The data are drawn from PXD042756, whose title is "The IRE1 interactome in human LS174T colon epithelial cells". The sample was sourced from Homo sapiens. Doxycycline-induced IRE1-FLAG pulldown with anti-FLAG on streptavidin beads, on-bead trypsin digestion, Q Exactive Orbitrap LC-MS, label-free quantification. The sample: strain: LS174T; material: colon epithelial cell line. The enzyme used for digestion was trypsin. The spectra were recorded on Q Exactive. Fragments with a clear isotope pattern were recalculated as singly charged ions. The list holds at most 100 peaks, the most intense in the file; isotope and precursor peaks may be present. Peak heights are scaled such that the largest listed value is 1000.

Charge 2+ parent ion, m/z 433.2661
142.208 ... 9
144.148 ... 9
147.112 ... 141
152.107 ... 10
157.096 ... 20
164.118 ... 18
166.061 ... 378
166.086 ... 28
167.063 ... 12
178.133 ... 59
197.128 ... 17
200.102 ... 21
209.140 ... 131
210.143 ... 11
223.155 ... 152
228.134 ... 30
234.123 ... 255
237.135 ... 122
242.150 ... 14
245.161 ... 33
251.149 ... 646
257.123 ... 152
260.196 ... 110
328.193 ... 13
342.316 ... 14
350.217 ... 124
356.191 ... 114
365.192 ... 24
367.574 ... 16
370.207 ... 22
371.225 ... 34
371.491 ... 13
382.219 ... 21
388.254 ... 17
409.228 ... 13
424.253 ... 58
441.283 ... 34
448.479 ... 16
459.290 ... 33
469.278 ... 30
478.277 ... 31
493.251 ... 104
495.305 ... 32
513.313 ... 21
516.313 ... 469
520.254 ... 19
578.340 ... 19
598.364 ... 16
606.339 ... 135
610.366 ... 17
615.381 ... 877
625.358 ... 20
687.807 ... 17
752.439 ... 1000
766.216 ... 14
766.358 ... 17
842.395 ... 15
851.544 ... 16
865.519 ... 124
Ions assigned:
- 147.112: y1+
- 223.155: a2+
- 228.134: int. NL
- 242.150: int. LQ
- 251.149: b2+
- 260.196: y2+
- 356.191: int. NLQ
- 365.192: b3+
- 371.225: y3-NH3+
- 388.254: y3+
- 469.278: int. NLQI
- 478.277: b4+
- 493.251: int. HNLQ
- 578.340: a5+
- 606.339: b5+
- 615.381: y5+
- 752.439: y6+
- 865.519: prec+
Best hit: LHNLQIK
Estimated probability: 99%
PTMs: none | Calculated mass: 864.5181 Da | Precursor mass error: -0.6 ppm | Bond coverage: 6 of 6 | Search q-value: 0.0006 | Protein's organism: Homo sapiens | Residues whose order the peaks leave open: none